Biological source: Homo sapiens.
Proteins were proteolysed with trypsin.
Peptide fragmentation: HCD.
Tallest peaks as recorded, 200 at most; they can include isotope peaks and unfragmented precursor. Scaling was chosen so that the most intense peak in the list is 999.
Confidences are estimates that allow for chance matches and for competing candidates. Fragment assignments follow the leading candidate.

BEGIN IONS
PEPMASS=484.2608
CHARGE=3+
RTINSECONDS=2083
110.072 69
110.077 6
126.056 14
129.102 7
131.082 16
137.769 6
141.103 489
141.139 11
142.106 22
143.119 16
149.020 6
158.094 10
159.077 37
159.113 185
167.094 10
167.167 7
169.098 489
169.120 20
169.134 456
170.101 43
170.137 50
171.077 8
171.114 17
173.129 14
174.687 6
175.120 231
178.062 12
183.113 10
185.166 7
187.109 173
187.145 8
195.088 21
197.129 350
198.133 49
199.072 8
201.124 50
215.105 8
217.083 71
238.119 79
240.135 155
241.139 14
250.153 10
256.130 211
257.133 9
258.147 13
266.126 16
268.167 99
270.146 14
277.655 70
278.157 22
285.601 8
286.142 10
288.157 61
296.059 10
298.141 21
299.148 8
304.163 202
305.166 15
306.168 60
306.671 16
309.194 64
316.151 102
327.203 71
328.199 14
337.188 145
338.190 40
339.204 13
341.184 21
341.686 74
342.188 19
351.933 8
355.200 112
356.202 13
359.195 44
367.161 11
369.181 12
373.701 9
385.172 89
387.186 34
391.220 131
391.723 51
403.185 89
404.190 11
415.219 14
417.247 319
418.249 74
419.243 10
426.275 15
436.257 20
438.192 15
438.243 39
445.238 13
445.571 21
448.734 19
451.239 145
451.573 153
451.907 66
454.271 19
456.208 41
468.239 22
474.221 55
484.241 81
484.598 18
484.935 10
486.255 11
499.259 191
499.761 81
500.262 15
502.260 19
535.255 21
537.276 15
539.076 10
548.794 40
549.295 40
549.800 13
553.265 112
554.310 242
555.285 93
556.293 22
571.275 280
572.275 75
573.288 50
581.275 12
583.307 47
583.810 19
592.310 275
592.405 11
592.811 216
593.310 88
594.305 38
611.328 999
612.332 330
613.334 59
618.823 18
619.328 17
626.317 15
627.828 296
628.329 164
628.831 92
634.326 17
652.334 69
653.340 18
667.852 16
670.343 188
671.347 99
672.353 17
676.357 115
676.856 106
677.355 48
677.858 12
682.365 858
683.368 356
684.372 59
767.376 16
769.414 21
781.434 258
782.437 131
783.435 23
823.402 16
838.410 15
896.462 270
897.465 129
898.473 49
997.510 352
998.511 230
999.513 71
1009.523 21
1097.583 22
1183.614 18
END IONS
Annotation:
* 175.120 = y(1) +R
* 304.163 = y(2) +Q[+0.9840]
* 417.247 = y(3) +L
* 554.310 = y(4) +H
* 277.655 = y(4)^2+
* 611.328 = y(5) +G
* 306.168 = y(5)^2+
* 682.365 = y(6) +A
* 341.686 = y(6)^2+
* 781.434 = y(7) +V
* 391.220 = y(7)^2+
* 896.462 = y(8) +D
* 448.734 = y(8)^2+
* 997.510 = y(9) +T
* 499.259 = y(9)^2+
* 548.794 = y(10)^2+ +V
* 1183.614 = y(11) +S
* 592.310 = y(11)^2+
* 627.828 = y(12)^2+ +A
* 676.357 = y(13)^2+ +P
* 451.239 = y(13)^3+
* 197.129 = b(2) +VP
* 268.167 = b(3) +A
* 355.200 = b(4) +S
* 454.271 = b(5) +V
* 670.343 = b(7) +TD
* 769.414 = b(8) +V
* 158.094 = y(1)-17
* 537.276 = y(4)-17
* 594.305 = y(5)-17
* 583.307 = y(11)-18^2+
* 618.823 = y(12)-18^2+
* 250.153 = b(3)-18
* 337.188 = b(4)-18
* 436.257 = b(5)-18
* 652.334 = b(7)-18
* 169.134 = a(2)
* 327.203 = a(4)
* 426.275 = a(5)
* 131.082 = AS-28 internal
* 141.103 = PA-28 internal
* 143.119 = VA-28 internal
* 159.077 = AS internal
* 159.113 = SV-28 internal
* 167.094 = GH-28 internal
* 169.098 = PA internal
* 171.114 = VA internal
* 173.129 = VT-28 internal
* 183.113 = VT-18 internal
* 187.109 = SV internal
* 195.088 = GH internal
* 199.072 = TD-18 internal
* 201.124 = VT internal
* 215.105 = DV internal
* 217.083 = TD internal
* 238.119 = PAS-18 internal
* 240.135 = ASV-18 internal
* 256.130 = PAS internal
* 258.147 = ASV internal
* 266.126 = AGH internal
* 270.146 = SVT-18 internal
* 286.142 = DVA internal
* 288.157 = SVT internal
* 298.141 = VTD-18 internal
* 316.151 = VTD internal
* 359.195 = ASVT internal
* 387.186 = TDVA internal
* 403.185 = SVTD internal
* 415.219 = VTDV internal
* 571.275 = PASVTD internal
* 110.072 = imm H
* 142.106 = PA-28 internal M+1
* 170.101 = PA internal M+1
* 170.137 = a(2) M+1
* 198.133 = b(2) M+1
* 241.139 = ASV-18 internal M+1
* 257.133 = PAS internal M+1
* 278.157 = y(4)^2+ M+1
* 305.166 = y(2) M+1
* 306.671 = y(5)^2+ M+1
* 338.190 = b(4)-18 M+1
* 342.188 = y(6)^2+ M+1
* 356.202 = b(4) M+1
* 391.723 = y(7)^2+ M+1
* 404.190 = SVTD internal M+1
* 418.249 = y(3) M+1
* 451.573 = y(13)^3+ M+1
* 451.907 = y(13)^3+ M+2
* 499.761 = y(9)^2+ M+1
* 500.262 = y(9)^2+ M+2
* 549.295 = y(10)^2+ M+1
* 549.800 = y(10)^2+ M+2
* 572.275 = PASVTD internal M+1
* 583.810 = y(11)-18^2+ M+1
* 592.811 = y(11)^2+ M+1
* 593.310 = y(11)^2+ M+2
* 612.332 = y(5) M+1
* 613.334 = y(5) M+2
* 619.328 = y(12)-18^2+ M+1
* 628.329 = y(12)^2+ M+1
* 628.831 = y(12)^2+ M+2
* 653.340 = b(7)-18 M+1
* 671.347 = b(7) M+1
* 672.353 = b(7) M+2
* 676.856 = y(13)^2+ M+1
* 677.355 = y(13)^2+ M+2
* 677.858 = y(13)^2+ M+3
* 683.368 = y(6) M+1
* 684.372 = y(6) M+2
* 782.437 = y(7) M+1
* 783.435 = y(7) M+2
* 897.465 = y(8) M+1
* 898.473 = y(8) M+2
* 998.511 = y(9) M+1
* 999.513 = y(9) M+2
Sequences that fit:
#1 VPASVTDVAGHLQ[+0.9840]R (very high, 99%)
Modified residues: deamidation on Q13
Elemental formula: C62H103N19O21
Monoisotopic mass: 1449.7576 Da
Protein: Volume-regulated anion channel subunit LRRC8E (LRRC8E, Q6NSJ5)
Species: Homo sapiens
Measured neutral mass: 1449.761 Da
Residues the ladder does not order: none